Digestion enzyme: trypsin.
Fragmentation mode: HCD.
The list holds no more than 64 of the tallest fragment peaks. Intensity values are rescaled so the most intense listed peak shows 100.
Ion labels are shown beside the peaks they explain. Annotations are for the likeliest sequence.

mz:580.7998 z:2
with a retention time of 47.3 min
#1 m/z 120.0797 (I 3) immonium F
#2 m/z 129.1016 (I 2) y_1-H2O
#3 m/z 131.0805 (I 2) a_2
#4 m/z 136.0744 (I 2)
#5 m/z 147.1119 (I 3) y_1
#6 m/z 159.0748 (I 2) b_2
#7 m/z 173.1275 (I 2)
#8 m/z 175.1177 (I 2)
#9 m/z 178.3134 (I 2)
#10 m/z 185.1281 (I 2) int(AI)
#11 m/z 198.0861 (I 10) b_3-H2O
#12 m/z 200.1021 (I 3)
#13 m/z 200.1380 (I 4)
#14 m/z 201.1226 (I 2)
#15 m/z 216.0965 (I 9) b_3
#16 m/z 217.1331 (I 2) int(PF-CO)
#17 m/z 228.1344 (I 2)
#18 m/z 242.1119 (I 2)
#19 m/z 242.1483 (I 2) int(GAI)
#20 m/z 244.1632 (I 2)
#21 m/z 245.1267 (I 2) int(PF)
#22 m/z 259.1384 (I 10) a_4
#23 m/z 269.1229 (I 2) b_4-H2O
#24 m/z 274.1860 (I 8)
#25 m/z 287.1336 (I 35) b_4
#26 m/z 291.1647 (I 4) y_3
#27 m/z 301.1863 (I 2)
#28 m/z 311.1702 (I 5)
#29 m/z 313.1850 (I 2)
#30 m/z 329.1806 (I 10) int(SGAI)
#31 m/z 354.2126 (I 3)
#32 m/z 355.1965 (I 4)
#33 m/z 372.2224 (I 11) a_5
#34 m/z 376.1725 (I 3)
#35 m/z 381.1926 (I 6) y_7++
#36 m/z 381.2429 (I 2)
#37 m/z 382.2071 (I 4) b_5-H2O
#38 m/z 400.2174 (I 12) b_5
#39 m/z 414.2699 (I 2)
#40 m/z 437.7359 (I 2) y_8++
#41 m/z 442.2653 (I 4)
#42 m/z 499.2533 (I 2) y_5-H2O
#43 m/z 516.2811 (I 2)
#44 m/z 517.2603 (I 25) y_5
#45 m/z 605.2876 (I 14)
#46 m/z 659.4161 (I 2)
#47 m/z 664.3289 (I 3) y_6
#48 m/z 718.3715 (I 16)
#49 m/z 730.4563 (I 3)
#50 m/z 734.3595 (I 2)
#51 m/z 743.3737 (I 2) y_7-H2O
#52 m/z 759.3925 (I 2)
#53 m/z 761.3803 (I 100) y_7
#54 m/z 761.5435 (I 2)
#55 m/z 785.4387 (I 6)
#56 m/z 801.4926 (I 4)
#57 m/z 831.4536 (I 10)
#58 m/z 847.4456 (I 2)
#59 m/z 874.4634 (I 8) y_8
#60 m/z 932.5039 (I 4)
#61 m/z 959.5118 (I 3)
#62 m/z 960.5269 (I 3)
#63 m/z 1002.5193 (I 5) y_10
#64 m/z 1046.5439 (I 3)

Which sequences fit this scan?
ASGAIPFPQ[Deamidated]SGK
Conf.: very strong

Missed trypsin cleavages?
No missed cleavages.

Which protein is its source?
BY PROTMAP: gi|472588379|gb|EMS25851.1| D-3-phosphoglycerate dehydrogenase [Rhodosporidium toruloides NP11] gi|647396169|emb|CDR38192.1| RHTO0S03e05512g1_1 [Rhodosporidium toruloides] (FGENESH: predicted gene_1.640, A0A0K3C567, Rhodotorula toruloides), residues 51 to 62.